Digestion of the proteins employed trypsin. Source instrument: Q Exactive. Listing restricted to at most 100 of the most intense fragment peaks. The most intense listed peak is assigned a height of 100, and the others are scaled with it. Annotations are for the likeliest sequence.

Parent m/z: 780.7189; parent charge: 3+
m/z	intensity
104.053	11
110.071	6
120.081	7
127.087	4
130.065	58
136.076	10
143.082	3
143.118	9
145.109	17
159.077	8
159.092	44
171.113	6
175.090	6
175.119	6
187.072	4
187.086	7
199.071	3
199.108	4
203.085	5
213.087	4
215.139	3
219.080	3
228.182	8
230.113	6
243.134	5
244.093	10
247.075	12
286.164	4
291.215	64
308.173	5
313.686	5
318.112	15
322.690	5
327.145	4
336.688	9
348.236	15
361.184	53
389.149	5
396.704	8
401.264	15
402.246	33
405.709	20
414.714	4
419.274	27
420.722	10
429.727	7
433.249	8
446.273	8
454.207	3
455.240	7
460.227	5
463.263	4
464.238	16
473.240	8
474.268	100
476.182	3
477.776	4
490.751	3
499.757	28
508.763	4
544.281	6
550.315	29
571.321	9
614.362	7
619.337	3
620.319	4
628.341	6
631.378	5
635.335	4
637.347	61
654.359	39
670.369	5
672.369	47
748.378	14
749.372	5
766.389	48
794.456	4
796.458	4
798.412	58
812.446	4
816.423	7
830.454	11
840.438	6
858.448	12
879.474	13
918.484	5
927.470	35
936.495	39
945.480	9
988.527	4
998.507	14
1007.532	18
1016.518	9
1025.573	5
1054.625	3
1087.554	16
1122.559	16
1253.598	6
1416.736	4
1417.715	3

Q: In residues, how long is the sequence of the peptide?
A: Residues: 19.

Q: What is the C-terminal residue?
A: K = lysine.

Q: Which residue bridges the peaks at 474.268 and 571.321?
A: The distance between the peaks is 97.053, which fits the residue mass of proline (P), 97.053.

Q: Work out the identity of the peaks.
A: y1+ +K[iTRAQ4plex] 291.215; y2+ +Q 419.274; y3+ +M 550.315; y4+ +S 637.347; y5+ +E 766.389; y6+ +L 879.474; y7+ +G 936.495; y8+ +A 1007.532; y9+ +D 1122.559; y10+ +M 1253.598; b2+ +[iTRAQ4plex]-TD 361.184; b3+ +L 474.268; b4+ +P 571.321; b5+ +T 672.369; b6+ +W 858.448; b7+ +S 945.480; b8+ +A 1016.518; b9+ +A 1087.554; y2-H2O+ 401.264; y2-NH3+ 402.246; y4-H2O+ 619.337; y4-NH3+ 620.319; y5-H2O+ 748.378; y7-H2O+ 918.484; b5-H2O+ 654.359; b6-H2O+ 840.438; b7-H2O+ 927.470; b8-H2O+ 998.507; a3+ 446.273; a6+ 830.454; a8+ 988.527; int(AA) 143.082; int(GL-CO) 143.118; int(SA) 159.077; int(GL) 171.113; int(AM-CO) 175.090; int(DA) 187.072; int(PT) 199.108; int(AM) 203.085; int(LE-CO) 215.139; int(SM) 219.080; int(SAA) 230.113; int(LE) 243.134; int(DAG) 244.093; int(MD) 247.075; int(AMD) 318.112; int(AAMD) 389.149; int(ESMQ) 476.182; imm. M 104.053; imm. W 159.092; intact tag 145.109

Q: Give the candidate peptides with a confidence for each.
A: {"[iTRAQ4plex]-TDLPTWSAAMDAGLESMQK[iTRAQ4plex]": "99%"}

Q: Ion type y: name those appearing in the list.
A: y1, y2, y3, y4, y5, y6, y7, y8, y9 and y10.